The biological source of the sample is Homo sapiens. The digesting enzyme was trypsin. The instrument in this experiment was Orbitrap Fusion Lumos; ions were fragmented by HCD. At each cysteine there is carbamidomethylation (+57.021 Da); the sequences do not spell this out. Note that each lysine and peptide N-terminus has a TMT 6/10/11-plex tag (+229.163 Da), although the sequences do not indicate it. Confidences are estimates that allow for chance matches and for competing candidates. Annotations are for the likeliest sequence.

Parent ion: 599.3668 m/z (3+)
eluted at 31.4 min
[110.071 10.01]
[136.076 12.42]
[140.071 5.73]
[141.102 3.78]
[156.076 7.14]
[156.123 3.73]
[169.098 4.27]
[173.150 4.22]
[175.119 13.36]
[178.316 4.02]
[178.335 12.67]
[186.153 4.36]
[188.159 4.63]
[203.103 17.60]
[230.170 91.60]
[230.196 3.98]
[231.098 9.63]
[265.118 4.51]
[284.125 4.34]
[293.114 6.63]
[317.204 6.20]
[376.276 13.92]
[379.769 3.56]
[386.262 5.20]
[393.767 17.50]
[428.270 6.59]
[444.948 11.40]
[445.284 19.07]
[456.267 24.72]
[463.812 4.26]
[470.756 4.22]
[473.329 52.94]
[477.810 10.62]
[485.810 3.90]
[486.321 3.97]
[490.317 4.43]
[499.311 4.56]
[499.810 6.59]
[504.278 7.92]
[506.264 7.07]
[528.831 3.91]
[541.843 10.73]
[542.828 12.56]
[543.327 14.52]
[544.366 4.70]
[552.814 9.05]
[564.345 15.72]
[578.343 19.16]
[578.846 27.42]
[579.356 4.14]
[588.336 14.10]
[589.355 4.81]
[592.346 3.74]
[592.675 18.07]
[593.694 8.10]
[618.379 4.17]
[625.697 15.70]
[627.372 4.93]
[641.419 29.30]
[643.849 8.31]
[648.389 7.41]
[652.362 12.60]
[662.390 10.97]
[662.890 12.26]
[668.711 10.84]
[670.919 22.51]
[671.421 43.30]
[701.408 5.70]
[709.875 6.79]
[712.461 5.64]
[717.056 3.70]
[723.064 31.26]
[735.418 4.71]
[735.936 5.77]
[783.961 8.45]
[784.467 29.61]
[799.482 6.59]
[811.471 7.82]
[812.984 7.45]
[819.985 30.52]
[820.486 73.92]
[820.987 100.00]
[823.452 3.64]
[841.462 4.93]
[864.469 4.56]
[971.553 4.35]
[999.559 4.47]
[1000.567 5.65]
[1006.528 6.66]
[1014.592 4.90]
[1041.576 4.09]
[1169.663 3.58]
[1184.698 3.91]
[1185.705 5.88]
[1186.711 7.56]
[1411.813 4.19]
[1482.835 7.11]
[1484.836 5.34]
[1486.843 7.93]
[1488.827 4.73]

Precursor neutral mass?
1795.079 Da, which is the difference m/z − 1.00728 multiplied by 3.

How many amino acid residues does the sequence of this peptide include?
Its length is 11 residues.

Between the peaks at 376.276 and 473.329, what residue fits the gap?
The step is 97.053; proline (P) has residue mass 97.053 and matches it.

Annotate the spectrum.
{"376.276": "y1+", "473.329": "y2+", "544.366": "y3+", "641.419": "y4+", "712.461": "y5+", "799.482": "y6+", "670.919": "y9++", "456.267": "b2+", "499.311": "b5++", "542.828": "b6++", "578.343": "b7++", "662.390": "b9++", "428.270": "a2+", "593.694": "parent-NH3+++", "230.170": "cleaved tag", "543.327": "b6++ 13C", "578.846": "b7++ 13C", "662.890": "b9++ 13C"}

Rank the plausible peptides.
1) PEPSKSAPAPK (0.99)

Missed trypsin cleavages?
No cut occurred after K5, so the count is 1.

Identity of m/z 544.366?
The m/z 544.366 peak is y3+, meaning the last 3 residues (APK), charge 1+.